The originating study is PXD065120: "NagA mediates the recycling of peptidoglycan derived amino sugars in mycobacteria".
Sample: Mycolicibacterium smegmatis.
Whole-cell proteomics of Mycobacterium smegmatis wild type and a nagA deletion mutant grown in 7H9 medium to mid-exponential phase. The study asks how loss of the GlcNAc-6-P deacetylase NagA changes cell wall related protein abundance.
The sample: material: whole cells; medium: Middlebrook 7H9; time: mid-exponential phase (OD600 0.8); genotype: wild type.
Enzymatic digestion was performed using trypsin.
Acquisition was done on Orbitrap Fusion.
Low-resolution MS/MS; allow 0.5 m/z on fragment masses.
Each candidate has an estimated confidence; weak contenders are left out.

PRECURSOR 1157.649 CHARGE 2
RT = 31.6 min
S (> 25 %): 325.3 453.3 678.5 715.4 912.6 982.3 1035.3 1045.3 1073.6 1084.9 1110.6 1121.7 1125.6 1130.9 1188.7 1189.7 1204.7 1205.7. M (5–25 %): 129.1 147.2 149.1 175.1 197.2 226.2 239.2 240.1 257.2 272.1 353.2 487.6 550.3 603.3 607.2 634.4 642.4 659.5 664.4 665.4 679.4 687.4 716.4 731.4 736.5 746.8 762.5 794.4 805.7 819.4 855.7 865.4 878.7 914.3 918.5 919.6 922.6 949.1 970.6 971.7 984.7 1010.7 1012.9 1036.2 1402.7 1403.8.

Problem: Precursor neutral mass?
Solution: It is 2313.283 Da, since (m/z − 1.00728) × 2 gives that value.

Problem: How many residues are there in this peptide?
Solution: 22 residues.

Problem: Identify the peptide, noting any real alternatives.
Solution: PKPVQKPHPPIYIGGASEATVK
Posterior probability: 99%

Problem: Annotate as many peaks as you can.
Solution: {"129.1": "y1-18", "147.2": "y1", "226.2": "b2", "550.3": "b5", "634.4": "y6", "678.5": "b6", "679.4": "b6+i", "687.4": "y7-18", "762.5": "y8", "805.7": "b15(2+)", "819.4": "y9", "912.6": "b8", "949.1": "b18(2+)", "984.7": "b19(2+)", "1035.3": "b20(2+)", "1045.3": "y20(2+)", "1084.9": "b21(2+)", "1402.7": "y14", "1403.8": "y14+i"}